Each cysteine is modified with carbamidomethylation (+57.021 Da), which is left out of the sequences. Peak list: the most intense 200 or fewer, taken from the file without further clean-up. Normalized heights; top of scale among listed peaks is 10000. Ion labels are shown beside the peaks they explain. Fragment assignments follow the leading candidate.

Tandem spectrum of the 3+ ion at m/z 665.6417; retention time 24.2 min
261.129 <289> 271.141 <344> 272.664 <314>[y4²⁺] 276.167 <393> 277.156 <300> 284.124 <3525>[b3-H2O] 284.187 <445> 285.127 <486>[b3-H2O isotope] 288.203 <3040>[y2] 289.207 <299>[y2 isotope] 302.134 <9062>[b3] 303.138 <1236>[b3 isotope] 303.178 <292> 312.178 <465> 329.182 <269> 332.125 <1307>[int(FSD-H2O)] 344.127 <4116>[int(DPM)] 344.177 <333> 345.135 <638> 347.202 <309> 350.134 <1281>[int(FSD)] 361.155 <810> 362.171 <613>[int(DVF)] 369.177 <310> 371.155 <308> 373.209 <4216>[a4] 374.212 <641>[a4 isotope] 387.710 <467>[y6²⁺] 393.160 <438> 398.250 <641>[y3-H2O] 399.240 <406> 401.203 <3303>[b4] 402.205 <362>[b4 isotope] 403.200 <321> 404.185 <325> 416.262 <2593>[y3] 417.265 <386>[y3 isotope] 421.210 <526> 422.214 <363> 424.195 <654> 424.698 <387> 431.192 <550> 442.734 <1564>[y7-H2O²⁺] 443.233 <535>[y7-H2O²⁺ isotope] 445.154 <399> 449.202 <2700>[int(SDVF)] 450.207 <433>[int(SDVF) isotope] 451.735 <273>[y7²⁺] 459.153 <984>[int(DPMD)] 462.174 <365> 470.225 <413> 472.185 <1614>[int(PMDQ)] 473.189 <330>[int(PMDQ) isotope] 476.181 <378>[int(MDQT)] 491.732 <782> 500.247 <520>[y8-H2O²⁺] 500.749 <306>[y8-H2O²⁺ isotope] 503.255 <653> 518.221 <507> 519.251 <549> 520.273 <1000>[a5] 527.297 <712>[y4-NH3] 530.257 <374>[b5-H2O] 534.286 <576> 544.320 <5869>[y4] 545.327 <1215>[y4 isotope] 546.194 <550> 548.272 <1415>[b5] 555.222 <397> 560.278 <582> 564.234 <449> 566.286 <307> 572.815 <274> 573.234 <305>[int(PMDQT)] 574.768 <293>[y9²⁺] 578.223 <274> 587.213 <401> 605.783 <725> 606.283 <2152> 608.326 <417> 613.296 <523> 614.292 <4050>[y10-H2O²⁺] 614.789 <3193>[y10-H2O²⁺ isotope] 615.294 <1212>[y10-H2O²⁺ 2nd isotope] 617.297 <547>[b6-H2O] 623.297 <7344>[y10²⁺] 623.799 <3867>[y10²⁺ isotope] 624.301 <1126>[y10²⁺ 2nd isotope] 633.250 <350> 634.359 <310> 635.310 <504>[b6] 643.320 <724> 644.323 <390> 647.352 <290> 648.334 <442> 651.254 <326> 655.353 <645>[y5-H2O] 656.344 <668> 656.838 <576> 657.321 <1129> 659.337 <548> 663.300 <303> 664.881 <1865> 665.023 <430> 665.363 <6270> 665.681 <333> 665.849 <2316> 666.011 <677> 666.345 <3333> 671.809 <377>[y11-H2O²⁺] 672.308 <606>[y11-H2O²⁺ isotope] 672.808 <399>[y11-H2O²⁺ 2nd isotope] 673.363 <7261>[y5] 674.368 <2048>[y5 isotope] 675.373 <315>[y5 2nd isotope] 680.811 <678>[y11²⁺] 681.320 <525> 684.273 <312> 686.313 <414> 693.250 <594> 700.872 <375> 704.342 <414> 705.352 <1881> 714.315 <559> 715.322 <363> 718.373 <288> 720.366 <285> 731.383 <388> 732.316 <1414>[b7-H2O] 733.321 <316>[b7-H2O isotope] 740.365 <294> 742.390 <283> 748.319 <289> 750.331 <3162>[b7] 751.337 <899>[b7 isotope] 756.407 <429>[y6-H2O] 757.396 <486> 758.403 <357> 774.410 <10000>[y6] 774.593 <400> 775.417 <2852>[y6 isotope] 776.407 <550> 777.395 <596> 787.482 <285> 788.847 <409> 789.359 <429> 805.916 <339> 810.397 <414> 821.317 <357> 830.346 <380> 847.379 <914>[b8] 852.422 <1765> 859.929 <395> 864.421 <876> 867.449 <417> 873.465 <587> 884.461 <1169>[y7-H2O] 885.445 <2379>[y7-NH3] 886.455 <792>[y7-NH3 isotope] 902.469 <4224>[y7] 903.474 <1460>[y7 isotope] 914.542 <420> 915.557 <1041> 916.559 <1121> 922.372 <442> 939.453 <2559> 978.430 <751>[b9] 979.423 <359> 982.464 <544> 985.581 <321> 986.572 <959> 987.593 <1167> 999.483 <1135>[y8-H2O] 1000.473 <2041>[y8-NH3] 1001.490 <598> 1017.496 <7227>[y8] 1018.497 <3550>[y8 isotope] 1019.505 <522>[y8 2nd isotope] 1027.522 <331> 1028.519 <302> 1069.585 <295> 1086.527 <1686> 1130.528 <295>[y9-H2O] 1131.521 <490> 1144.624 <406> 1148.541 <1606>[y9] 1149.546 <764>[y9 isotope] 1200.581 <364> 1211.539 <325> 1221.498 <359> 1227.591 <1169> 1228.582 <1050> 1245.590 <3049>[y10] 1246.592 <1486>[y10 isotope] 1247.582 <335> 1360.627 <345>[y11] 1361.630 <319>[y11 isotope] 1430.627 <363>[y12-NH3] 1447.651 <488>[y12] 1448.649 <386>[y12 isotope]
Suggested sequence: VSDVFSDPMDQTEQQLR
Conf.: 99%
Mods: none
Calculated mass: 1993.9051 Da
Precursor error: -0.9 ppm
Explained intensity: 66%

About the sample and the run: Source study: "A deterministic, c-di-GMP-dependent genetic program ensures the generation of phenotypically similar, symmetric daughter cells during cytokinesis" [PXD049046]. This sample is of Myxococcus xanthus origin. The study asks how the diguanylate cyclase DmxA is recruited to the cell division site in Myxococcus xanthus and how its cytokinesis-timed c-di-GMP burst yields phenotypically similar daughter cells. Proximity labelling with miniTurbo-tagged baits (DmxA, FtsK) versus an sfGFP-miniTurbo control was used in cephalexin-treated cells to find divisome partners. Recorded for this sample: material: cells; treatment: biotin 100 µM and cephalexin 35 µg/ml; time: 4 h; medium: 1% CTT liquid medium; extract: streptavidin enrichment of biotinylated proteins, on-bead tryptic digest. Protease: trypsin. Peptides were fragmented with HCD and the spectra were recorded on Orbitrap Exploris 480.